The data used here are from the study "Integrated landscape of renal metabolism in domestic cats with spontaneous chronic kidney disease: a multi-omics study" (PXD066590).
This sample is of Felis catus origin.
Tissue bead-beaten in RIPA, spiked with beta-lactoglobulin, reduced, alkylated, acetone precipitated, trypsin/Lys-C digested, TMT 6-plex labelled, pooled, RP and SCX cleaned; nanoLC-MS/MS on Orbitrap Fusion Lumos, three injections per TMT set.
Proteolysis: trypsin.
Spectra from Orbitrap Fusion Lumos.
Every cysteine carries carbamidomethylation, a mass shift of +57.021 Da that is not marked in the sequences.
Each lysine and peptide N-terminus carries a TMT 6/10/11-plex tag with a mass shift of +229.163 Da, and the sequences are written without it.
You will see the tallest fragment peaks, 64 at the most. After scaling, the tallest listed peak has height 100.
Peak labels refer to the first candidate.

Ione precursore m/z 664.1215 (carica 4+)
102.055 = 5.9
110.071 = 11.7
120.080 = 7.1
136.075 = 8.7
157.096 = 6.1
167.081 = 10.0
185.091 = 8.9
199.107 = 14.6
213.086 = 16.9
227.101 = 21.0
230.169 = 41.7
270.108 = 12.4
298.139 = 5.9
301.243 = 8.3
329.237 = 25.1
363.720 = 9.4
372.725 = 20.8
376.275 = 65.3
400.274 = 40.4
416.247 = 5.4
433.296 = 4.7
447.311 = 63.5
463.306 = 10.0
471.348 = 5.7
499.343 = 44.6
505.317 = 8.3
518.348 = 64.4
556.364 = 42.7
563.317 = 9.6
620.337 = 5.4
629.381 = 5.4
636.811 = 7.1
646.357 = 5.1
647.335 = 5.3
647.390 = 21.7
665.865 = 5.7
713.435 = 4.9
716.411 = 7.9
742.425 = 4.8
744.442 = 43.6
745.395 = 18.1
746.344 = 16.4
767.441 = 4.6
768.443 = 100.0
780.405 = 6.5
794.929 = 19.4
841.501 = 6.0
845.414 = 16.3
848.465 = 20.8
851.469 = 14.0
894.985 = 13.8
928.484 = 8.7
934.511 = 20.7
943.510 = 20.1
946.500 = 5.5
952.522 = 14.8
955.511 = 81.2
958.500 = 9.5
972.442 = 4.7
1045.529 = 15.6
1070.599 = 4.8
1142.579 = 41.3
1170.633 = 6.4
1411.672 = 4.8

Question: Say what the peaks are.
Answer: {"imm E": 102.055, "imm Y": 136.075, "internal VG": 157.096, "internal PS-18": 167.081, "internal PS": 185.091, "internal PE-28": 199.107, "internal PD": 213.086, "internal PE": 227.101, "whole tag": 230.169, "internal GPD": 270.108, "internal PEA": 298.139, "a1": 301.243, "b1": 329.237, "y5-18^2": 363.720, "y5^2": 372.725, "y1": 376.275, "b2": 400.274, "y2": 447.311, "a3": 471.348, "b3": 499.343, "y3": 518.348, "b4": 556.364, "y4-18": 629.381, "y4": 647.390, "internal PSLVYR": 716.411, "b12^2": 742.425, "y5": 744.442, "y11^2": 745.395, "b6": 768.443, "y12^2": 794.929, "b14^2": 848.465, "y13^2": 851.469, "y14^2": 894.985, "b8-18": 934.511, "y15^2": 943.510, "b16-18^2": 946.500, "b8": 952.522, "b16^2": 955.511}

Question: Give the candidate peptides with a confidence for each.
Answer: VAVGPDPSLVYRPDVDPEAAK (confident)